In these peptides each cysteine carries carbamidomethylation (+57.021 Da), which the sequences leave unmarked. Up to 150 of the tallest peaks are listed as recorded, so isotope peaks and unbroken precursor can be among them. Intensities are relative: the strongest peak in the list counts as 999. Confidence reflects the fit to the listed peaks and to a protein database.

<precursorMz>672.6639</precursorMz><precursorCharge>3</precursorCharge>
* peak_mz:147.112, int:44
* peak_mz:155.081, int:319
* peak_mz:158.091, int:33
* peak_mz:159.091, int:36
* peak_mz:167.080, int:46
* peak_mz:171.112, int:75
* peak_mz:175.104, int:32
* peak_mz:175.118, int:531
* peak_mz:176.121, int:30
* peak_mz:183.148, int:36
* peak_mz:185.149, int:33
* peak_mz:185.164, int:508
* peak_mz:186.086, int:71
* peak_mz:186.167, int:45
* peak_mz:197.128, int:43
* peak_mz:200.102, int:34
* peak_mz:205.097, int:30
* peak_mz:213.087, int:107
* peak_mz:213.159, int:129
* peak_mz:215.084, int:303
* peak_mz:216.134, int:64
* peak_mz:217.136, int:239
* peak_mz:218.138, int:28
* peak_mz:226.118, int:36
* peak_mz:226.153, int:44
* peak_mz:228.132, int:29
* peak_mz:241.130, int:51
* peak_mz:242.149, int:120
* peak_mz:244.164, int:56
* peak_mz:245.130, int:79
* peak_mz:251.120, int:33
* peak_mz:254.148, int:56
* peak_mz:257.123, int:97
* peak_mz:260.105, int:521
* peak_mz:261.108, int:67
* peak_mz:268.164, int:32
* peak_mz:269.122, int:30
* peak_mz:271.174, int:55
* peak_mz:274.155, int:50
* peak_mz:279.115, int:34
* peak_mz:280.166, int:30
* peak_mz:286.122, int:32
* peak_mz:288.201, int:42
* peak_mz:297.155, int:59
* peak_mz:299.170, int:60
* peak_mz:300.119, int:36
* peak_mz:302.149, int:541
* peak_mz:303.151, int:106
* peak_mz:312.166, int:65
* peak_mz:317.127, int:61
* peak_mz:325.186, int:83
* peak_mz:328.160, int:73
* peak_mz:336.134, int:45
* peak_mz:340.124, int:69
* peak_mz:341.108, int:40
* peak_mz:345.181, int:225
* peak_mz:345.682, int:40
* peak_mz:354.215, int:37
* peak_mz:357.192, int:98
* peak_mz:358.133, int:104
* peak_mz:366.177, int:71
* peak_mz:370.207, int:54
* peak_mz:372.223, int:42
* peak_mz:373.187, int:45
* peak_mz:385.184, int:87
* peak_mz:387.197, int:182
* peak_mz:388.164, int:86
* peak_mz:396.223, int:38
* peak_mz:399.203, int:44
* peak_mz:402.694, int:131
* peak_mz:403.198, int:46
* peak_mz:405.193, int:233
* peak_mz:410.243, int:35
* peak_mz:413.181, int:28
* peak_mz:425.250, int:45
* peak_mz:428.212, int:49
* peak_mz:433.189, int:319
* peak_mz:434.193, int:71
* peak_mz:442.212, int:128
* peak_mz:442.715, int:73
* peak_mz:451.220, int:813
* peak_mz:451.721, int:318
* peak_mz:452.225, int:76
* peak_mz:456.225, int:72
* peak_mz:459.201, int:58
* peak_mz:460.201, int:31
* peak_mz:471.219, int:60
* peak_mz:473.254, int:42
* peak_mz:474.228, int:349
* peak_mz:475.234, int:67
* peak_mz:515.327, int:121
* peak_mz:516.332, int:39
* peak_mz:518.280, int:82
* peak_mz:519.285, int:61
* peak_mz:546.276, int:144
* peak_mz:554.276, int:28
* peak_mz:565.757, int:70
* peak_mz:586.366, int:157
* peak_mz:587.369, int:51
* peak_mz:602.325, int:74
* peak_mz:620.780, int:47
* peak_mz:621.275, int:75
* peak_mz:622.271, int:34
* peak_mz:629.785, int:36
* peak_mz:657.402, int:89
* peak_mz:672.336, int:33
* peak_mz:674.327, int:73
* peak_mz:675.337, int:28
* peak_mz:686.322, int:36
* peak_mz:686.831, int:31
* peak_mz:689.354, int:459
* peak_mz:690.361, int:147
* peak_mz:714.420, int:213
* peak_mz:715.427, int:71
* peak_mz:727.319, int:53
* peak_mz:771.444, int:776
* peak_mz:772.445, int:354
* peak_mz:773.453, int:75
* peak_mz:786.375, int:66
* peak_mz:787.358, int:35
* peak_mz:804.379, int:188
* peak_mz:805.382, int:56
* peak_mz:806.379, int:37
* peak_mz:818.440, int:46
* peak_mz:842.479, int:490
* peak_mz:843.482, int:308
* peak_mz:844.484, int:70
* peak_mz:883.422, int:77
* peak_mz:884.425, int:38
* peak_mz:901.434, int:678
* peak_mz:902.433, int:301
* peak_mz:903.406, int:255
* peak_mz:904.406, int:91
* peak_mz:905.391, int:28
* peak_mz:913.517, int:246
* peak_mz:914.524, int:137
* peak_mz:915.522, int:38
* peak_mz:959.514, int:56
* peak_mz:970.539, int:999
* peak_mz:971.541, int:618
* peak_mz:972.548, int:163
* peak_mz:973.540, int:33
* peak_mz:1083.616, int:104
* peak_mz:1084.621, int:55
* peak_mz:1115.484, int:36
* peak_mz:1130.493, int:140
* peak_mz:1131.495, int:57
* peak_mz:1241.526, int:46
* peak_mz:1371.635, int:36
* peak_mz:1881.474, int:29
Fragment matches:
175.118 → y1
387.197 → y3
474.228 → y4
602.325 → y5
689.354 → y6
345.181 → y6(2+)
804.379 → y7
402.694 → y7(2+)
901.434 → y8
451.220 → y8(2+)
1130.493 → y11
565.757 → y11(2+)
629.785 → y12(2+)
1371.635 → y13
686.322 → y13(2+)
213.159 → b2
158.091 → y1-NH3
786.375 → y7-H2O
787.358 → y7-NH3
883.422 → y8-H2O
442.212 → y8-H2O(2+)
1241.526 → y12-NH3
620.780 → y12-H2O(2+)
621.275 → y12-NH3(2+)
185.164 → a2
268.164 → internal-IPG
299.170 → internal-IQG
300.119 → internal-PN(+0.98)S
302.149 → internal-PGF
336.134 → internal-GFM
358.133 → internal-QGGD
373.187 → internal-MIQ
428.212 → internal-PN(+0.98)SK
433.189 → internal-PGFM
546.276 → internal-PGFMI
674.327 → internal-PGFMIQ
176.121 → y1 13C
186.167 → a2 13C
303.151 → internal-PGF 13C
345.682 → y6(2+) 13C
403.198 → y7(2+) 13C
434.193 → internal-PGFM 13C
442.715 → y8-H2O(2+) 13C
451.721 → y8(2+) 13C
452.225 → y8(2+) 13C2
475.234 → y4 13C
690.361 → y6 13C
805.382 → y7 13C
806.379 → y7 13C2
884.425 → y8-H2O 13C
902.433 → y8 13C
1131.495 → y11 13C
Sequence: VIPGFMIQGGDPN(+0.98)SKSPDR (high)
Elemental formula: C87H138N24O29S | Cleavages seen: 11 of 18 | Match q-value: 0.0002 | Protein match: Peptidyl-prolyl cis-trans isomerase (ppiB, A0A0K2GAE0) | Residues: 57-75 | Precursor neutral mass: 2014.970 Da | Residues the ladder does not order: V1-I2, P3-M6, G9-D11, P17-D18

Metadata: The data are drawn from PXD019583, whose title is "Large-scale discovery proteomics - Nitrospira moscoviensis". Derived from Nitrospira moscoviensis. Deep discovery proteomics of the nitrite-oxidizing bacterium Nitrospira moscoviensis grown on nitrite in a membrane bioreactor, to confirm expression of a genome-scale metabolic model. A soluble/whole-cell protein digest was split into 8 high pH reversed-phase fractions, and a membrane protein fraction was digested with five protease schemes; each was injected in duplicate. The sample: run type: fraction series; strain: M-1; genome: NZ_CP011801.1; material: cells; medium: NOB mineral salts medium with nitrite; setting: membrane bioreactor, steady state; extract: soluble protein fraction, high pH reversed-phase fractionated; fraction: high pH fraction 6. Digestion was done with trypsin. Tandem mass spectra were obtained on Q Exactive.